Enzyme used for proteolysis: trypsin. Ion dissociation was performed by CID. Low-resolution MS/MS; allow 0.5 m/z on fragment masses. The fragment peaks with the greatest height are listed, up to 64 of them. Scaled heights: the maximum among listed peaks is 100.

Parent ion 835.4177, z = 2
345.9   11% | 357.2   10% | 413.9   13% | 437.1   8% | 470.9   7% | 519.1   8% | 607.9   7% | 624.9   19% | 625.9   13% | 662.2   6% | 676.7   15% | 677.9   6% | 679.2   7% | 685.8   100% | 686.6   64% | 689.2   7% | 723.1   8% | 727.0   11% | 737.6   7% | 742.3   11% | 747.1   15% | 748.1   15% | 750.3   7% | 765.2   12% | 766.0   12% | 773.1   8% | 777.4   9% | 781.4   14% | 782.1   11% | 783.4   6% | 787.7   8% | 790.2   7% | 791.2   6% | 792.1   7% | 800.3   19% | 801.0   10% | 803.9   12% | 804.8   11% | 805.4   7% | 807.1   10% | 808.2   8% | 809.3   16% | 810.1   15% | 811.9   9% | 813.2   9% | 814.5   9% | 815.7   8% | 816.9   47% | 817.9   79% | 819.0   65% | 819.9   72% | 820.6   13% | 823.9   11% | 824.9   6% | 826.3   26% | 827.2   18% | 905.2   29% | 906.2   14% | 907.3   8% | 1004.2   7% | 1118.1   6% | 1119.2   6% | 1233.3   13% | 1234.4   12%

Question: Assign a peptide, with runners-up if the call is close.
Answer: WLHDNVSAEVAATTR
Posterior probability: 99%

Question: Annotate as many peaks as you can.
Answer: y5 at 519.1; y10 at 1004.2; y12 at 1233.3; y13^2 at 685.8; y14^2 at 742.3; b3 at 437.1; b6 at 765.2; y8-18 at 800.3; b6-17 at 748.1; y7 or b6-18 at 747.1; y9 or b8-18 at 905.2; parent-18^2 at 826.3; y12 iso1 at 1234.4

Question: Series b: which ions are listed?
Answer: b3 and b6.

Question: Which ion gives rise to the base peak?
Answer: The signal at m/z 685.8 corresponds to y13^2, namely the last 13 residues (HDNVSAEVAATTR), charge 2+.

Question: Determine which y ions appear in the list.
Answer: y5, y10, y12, y13 and y14.

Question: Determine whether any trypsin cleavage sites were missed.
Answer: Zero missed sites.